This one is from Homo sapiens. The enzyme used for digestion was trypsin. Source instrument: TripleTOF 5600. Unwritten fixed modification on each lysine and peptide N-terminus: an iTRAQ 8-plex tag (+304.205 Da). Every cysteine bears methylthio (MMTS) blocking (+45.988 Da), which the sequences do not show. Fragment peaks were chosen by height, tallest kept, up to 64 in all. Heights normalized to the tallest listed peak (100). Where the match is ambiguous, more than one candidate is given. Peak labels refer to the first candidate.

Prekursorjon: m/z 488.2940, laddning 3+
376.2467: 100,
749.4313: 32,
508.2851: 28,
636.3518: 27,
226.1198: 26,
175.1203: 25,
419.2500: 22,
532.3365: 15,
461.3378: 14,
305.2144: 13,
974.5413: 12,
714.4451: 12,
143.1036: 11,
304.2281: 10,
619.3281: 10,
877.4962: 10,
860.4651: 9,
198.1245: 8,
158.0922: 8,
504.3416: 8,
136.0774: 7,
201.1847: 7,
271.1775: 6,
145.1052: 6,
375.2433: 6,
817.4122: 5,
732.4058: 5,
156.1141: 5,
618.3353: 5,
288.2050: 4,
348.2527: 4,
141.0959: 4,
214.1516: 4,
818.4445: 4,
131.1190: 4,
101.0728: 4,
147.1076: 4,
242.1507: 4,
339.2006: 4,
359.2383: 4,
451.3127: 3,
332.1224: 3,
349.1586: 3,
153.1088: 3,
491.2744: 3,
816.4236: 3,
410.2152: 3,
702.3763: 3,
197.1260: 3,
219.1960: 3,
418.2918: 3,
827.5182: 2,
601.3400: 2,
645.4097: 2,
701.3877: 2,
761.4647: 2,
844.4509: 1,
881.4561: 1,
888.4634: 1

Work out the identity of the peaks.
136.0774 imm(Y) | 158.0922 y1-NH3+ | 175.1203 y1+ | 198.1245 internal-PQ-CO | 226.1198 internal-PQ | 242.1507 internal-QL | 271.1775 y2-NH3+ | 288.2050 y2+ | 305.2144 intact tag | 339.2006 internal-IPQ | 348.2527 a1+ | 376.2467 b1+ | 461.3378 a2+ | 508.2851 y4+ | 619.3281 y5-NH3+ | 636.3518 y5+ | 714.4451 b4+ | 732.4058 y6-NH3+ | 749.4313 y6+ | 827.5182 b5+ | 860.4651 y7-NH3+ | 877.4962 y7+ | 974.5413 y8+

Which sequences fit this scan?
AIPQLQGYLR, near certain, 99%

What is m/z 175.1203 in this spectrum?
The m/z 175.1203 peak is y1+, meaning the last residue (R), charge 1+.